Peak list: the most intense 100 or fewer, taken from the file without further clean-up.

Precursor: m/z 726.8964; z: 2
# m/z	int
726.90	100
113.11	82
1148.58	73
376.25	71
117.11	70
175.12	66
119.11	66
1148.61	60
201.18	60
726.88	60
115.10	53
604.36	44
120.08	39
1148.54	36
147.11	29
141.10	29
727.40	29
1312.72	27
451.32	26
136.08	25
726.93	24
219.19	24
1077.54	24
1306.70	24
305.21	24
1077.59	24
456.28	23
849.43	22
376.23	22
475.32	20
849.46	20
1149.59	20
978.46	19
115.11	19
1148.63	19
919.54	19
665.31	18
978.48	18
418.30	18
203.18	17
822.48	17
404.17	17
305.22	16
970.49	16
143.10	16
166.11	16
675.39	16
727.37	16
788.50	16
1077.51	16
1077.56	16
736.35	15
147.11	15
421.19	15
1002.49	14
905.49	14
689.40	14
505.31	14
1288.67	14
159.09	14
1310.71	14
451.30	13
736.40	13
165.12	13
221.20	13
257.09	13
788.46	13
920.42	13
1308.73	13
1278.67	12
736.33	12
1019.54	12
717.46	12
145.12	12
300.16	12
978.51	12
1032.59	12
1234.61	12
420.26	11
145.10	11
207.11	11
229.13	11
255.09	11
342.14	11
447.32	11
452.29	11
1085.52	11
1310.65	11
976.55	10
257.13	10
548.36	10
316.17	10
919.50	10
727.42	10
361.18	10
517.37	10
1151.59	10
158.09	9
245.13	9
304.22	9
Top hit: [+304.2054]-AVELAMIMDR
Conf.: 99%
Calculated mass: 1451.7783 Da; Matched intensity: 38%; Backbone bonds with an ion: 8 of 9; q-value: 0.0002; Precursor neutral mass: 1451.778 Da; Order not shown by the fragments: M8-D9
Annotated peaks: tag reporter 113.11, tag reporter 115.10, tag reporter 115.11, tag reporter 117.11, tag reporter 119.11, y1-NH3 158.09, y1 175.12, internal-LAM 316.17, b1 376.25, y3-NH3 404.17, y3 421.19, a2 447.32, b2 475.32, b3 604.36, y5 665.31, b4 717.46, parent 2+ 726.90, parent 2+ isotope 727.40, y6 736.35, b5 788.50, y7 849.43, b6 919.54, y8 978.48, b7 1032.59, y9 1077.54, b9 1278.67

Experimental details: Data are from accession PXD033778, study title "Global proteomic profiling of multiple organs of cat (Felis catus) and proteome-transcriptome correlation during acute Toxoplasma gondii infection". Derived from Felis catus. Sample conditions: time: 7 days post-infection. The protease used was trypsin. The mass spectrometer was TripleTOF 5600.